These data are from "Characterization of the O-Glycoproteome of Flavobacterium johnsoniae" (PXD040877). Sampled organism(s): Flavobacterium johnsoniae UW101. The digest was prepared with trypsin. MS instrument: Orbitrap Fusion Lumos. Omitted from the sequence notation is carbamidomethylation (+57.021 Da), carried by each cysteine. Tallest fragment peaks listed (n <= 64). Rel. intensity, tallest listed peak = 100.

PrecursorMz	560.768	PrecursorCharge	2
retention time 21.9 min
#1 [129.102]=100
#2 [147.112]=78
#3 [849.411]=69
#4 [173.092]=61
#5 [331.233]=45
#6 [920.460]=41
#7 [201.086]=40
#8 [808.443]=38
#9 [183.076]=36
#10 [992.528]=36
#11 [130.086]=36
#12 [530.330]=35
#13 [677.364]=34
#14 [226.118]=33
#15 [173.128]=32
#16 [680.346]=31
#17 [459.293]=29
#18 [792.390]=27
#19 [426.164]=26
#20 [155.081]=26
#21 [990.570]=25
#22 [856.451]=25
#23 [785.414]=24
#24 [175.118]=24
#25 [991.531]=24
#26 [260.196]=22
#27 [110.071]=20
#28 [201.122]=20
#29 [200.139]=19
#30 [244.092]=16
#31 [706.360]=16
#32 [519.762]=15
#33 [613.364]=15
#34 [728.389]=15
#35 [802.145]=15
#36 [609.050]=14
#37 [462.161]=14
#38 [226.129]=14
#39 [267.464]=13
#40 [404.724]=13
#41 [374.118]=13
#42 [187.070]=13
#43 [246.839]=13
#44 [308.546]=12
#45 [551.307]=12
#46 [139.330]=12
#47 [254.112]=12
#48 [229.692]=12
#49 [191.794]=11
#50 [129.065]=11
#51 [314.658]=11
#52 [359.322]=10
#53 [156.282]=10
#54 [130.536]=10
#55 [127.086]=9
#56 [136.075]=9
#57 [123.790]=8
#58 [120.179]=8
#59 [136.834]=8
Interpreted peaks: 147.11 [y1 +K], 260.20 [y2 +L], 331.23 [y3 +A], 459.29 [y4 +Q], 530.33 [y5 +A], 677.36 [y6 +M[Oxidation]], 792.39 [y7 +D], 849.41 [y8 +G], 201.09 [b2 +EA], 129.10 [y1-H2O], 130.09 [y1-NH3], 613.36 [y6-CH4SO], 728.39 [y7-CH4SO], 785.41 [y8-CH4SO], 856.45 [y9-CH4SO], 183.08 [b2-H2O], 254.11 [b3-H2O], 426.16 [b5-H2O], 173.09 [a2], 129.07 [int(AG)], 244.09 [int(AGD)], 462.16 [int(DM[Oxidation]AQ)]
Call: EAAGDM[Oxidation]AQALK (near certain, 99%)
Mods: oxidation on M6
Elemental formula: C45H77N13O18S
Calculated mass: 1119.5230 Da
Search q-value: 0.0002
Species: Flavobacterium johnsoniae
Measured neutral mass: 1119.521 Da
Order taken from the database: E1-A2